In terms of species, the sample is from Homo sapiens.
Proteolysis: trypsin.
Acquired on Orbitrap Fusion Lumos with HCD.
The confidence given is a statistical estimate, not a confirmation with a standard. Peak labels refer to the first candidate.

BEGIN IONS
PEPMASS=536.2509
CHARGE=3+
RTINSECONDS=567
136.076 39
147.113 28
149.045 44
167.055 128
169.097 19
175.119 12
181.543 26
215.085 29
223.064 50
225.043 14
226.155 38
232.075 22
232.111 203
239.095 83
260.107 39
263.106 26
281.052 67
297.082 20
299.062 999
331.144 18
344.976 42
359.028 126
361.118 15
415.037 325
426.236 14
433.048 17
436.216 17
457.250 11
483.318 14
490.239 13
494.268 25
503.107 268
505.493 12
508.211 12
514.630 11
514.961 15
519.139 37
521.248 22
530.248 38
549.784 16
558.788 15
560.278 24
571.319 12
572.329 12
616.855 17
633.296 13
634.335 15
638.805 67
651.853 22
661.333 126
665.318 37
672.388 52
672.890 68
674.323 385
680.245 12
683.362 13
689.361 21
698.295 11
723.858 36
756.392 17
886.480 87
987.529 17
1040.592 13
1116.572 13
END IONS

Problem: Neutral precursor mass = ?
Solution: 1605.731 Da, calculated as (m/z − 1.00728) × 3.

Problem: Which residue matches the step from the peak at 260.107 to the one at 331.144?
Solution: Subtraction gives 71.037, which matches the residue mass of alanine (A) (71.037).

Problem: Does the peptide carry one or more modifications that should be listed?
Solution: Yes, the following: carbamidomethylation on C1, carbamidomethylation on C4 and carbamidomethylation on C12.

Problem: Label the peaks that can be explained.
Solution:
147.11: y1
661.33: y6
886.48: y8
987.53: y9
494.27: y9++
1116.57: y10
558.79: y10++
638.81: y11++
674.32: y12++
723.86: y13++
260.11: b2
331.14: b3
549.78: y10-H2O++
665.32: y12-H2O++
232.11: a2
530.25: parent-H2O+++
361.12: internal AC[+57.0215]E

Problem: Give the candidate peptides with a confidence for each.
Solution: C[+57.0215]VAC[+57.0215]ETPKPGTC[+57.0215]VK
Probability correct: 0.99

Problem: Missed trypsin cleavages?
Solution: No.

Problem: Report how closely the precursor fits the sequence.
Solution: Calculated m/z: 536.2510; error: -0.3 ppm.

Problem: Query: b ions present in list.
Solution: b2 and b3.

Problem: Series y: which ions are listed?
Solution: y1, y6, y8, y9, y10, y11, y12 and y13.